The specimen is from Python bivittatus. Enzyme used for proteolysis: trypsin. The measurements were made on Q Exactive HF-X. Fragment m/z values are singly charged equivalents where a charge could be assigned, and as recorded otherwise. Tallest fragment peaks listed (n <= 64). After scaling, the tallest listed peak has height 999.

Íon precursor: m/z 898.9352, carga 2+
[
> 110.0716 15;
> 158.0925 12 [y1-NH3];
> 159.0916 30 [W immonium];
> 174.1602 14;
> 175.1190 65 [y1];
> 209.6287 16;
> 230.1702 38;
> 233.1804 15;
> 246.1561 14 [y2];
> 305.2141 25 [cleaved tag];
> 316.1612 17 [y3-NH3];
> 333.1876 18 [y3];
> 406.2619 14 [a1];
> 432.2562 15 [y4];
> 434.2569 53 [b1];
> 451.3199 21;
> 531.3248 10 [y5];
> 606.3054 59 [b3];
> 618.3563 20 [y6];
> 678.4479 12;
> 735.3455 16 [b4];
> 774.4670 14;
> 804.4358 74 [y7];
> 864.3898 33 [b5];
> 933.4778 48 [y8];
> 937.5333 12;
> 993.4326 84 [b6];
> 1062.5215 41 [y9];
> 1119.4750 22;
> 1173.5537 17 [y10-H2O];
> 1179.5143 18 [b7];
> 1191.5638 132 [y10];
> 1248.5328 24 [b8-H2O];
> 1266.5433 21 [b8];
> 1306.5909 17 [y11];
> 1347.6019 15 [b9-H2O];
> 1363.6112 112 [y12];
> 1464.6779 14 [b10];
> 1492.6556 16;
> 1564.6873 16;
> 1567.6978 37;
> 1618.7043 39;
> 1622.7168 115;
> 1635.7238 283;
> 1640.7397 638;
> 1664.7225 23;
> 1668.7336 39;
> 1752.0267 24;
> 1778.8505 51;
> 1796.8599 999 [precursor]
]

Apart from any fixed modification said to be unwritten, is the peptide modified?
Yes (a TMTpro tag on the N-terminus).

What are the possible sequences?
(+304.21)-EGDEEEWSVVSAR
Match confidence: secure